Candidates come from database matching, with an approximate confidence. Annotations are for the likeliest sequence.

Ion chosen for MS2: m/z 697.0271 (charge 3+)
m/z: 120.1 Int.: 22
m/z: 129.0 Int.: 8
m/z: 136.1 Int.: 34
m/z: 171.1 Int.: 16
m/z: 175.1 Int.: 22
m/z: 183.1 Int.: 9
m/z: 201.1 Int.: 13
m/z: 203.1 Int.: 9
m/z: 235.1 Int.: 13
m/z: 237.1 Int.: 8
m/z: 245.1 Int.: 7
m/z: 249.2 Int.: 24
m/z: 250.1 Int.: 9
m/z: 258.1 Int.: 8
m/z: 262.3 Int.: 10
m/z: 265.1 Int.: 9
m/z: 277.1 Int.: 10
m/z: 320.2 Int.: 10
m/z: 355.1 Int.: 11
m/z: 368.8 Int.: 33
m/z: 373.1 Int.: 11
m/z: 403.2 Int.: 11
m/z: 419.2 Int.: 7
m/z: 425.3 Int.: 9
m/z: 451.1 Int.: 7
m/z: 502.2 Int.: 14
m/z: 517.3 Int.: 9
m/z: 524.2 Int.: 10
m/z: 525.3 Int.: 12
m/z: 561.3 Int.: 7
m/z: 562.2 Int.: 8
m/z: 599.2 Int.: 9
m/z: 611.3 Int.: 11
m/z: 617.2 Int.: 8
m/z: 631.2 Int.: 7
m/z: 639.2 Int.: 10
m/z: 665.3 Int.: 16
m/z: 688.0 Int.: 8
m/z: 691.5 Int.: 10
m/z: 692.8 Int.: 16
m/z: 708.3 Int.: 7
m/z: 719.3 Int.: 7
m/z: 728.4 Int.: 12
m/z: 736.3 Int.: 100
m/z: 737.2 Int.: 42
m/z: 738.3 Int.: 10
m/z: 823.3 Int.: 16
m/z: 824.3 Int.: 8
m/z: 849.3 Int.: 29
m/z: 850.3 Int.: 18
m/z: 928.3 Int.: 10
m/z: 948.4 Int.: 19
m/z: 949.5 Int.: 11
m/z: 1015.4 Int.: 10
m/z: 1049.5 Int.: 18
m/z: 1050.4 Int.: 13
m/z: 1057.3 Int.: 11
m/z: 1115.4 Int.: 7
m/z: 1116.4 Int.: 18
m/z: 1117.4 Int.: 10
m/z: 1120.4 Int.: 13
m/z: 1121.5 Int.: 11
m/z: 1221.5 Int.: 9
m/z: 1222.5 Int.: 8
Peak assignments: 175.1 [y1 +R], 403.2 [y3 +ID], 502.2 [y4 +V], 639.2 [y5 +H], 320.2 [y5^2], 736.3 [y6 +P], 368.8 [y6^2], 849.3 [y7 +L], 425.3 [y7^2], 948.4 [y8 +V], 1049.5 [y9 +T], 525.3 [y9^2], 1120.4 [y10 +A], 561.3 [y10^2], 1221.5 [y11 +T], 692.8 [y12^2 +Y], 728.4 [y13^2 +A], 171.1 [b2 +LG], 258.1 [b3 +S], 373.1 [b4 +D], 355.1 [b4-18], 617.2 [b6-17], 562.2 [b11-18^2], 611.3 [y11^2 or y16^3], 120.1 [Imm-F], 136.1 [Imm-Y], 737.2 [y6 iso1], 949.5 [y8 iso1], 1050.4 [y9 iso1], 1121.5 [y10 iso1]
Peptide: LGSDFNAYTATVLPHVIDR, confident, 99%
PTMs: none | Chemical formula: C94H145N25O29 | Calculated monoisotopic mass: 2088.0640 Da | Mass error: -2.2 ppm | Matched intensity: 61% | Source protein: CLIP-associating protein (chb, Q9NBD7) | Neutral mass: 2088.059 Da | Residues the ladder does not order: L1-G2, F5-N6, I17-D18

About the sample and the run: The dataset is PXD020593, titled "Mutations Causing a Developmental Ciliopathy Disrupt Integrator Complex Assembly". The study's record names Drosophila melanogaster and Homo sapiens. Digestion: trypsin. Analysis was carried out on Orbitrap Fusion. MS2 resolution: low (0.5 m/z tolerance).